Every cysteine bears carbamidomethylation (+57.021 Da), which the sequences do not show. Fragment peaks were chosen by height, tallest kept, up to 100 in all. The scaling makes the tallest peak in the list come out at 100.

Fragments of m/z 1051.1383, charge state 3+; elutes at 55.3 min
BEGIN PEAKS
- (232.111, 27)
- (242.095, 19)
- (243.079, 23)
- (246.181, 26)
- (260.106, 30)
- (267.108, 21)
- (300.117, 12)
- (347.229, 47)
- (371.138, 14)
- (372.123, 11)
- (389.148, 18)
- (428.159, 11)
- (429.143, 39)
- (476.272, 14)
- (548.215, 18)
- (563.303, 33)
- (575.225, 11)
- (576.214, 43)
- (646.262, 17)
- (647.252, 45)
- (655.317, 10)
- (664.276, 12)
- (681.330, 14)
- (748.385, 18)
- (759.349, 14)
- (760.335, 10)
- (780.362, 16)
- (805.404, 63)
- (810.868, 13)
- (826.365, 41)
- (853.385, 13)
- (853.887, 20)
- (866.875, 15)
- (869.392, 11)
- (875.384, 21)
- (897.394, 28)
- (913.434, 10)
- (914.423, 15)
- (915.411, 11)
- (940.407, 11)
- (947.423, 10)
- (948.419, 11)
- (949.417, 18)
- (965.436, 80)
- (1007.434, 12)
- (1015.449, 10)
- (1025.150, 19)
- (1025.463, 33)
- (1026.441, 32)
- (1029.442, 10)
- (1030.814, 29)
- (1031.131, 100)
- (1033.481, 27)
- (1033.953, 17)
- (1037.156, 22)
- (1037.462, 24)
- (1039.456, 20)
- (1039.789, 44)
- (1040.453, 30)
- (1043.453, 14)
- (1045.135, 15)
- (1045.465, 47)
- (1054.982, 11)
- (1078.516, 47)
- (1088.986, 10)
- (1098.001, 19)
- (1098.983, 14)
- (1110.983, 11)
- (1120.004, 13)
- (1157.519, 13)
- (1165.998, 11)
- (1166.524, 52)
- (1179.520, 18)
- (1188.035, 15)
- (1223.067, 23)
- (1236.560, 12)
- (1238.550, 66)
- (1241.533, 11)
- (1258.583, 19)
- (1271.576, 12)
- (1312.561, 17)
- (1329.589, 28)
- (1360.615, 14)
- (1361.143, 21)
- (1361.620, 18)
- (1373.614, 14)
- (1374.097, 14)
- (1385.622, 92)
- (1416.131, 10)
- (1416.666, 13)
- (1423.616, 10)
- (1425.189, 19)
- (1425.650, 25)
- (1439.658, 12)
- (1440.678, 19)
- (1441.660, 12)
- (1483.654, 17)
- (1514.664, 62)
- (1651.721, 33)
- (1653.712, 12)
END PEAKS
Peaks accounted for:
y12 1385.622
y9 965.436
y11 1238.550
y8 805.404
y13 1514.664
precursor-NH3 3+ 1045.465
y10 1078.516
y3 347.229
b6-NH3 647.252
b5-NH3 576.214
y14 2+ 826.365
b4-NH3 429.143
b9-H2O 1025.463
y14 1651.721
y5 563.303
b9-NH3 1026.441
b2 260.106
b8-NH3 897.394
b13 1329.589
a2 232.111
y2 246.181
b2-NH3 243.079
b16-NH3 2+ 875.384
int(HE) 267.108
b2-H2O 242.095
y7 748.385
y21-NH3 2+ 1179.520
b3 389.148
b14-NH3 1483.654
b6-H2O 646.262
b13-NH3 1312.561
b8 914.423
precursor-H2O 3+ 1045.135
y21 2+ 1188.035
b3-H2O 371.138
b7-H2O 759.349
y4 476.272
y25-NH3 2+ 1373.614
b9 1043.453
b15-NH3 2+ 810.868
b6 664.276
y23-NH3 2+ 1271.576
b4-H2O 428.159
b5-H2O 575.225
b12-NH3 1241.533
b3-NH3 372.123
y20-NH3 2+ 1110.983
y9-NH3 948.419
y19 2+ 1054.982
b7-NH3 760.335
y16 2+ 947.423
Best candidate: QMEGFALHEGTGAK(+43.01)HEFCLCGGQSETVK, very likely
Mods: carbamylation on K14 | Formula: C132H203N39O45S3 | Error: -0.8 ppm | Explained intensity: 60% | Bonds covered: 20 of 27 | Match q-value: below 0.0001 | Order not fixed by the main ion series: Q1-M2, G4-A6, G10-G12, G22-Q23, V27-K28

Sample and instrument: The biological material was derived from Dreissena polymorpha. Enzyme used for proteolysis: trypsin. Instrument of acquisition: Q Exactive HF.